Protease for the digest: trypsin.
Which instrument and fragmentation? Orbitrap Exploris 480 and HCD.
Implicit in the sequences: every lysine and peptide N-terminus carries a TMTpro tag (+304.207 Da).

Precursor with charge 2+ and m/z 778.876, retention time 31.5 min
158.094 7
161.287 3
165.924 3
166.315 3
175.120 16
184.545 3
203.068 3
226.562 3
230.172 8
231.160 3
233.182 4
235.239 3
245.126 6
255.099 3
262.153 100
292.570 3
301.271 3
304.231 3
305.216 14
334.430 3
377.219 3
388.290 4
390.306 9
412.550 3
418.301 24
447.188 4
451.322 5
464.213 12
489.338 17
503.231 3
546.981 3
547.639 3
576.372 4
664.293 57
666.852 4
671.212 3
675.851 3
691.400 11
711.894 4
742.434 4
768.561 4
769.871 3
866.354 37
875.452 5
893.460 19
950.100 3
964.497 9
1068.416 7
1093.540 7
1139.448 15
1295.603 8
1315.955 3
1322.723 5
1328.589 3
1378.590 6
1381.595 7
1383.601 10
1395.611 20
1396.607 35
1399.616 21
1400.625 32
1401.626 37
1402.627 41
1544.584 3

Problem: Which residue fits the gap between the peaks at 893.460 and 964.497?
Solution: The spacing of 71.037 matches alanine (A), whose residue mass is 71.037.

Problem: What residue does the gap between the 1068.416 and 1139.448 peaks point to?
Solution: gap=71.032; residue=alanine (A); residue mass=71.037

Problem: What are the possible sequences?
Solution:
  LASDSDAESDSR [99%]

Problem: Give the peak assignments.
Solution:
175.120 → y1
262.153 → y2
464.213 → y4
664.293 → y6
866.354 → y8
1068.416 → y10
1139.448 → y11
418.301 → b1
489.338 → b2
576.372 → b3
691.400 → b4
893.460 → b6
964.497 → b7
1093.540 → b8
1295.603 → b10
158.094 → y1-NH3
245.126 → y2-NH3
447.188 → y4-NH3
875.452 → b6-H2O
390.306 → a1
769.871 → parent-H2O^2+
203.068 → int SD
305.216 → intact tag

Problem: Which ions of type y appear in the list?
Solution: y1, y2, y4, y6, y8, y10 and y11.

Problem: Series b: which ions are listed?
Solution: b1, b2, b3, b4, b6, b7, b8 and b10.

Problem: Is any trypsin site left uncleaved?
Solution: No missed cleavages.

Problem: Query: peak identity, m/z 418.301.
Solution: You are looking at b1 at m/z 418.301, which corresponds to the first residue (L), charge 1+.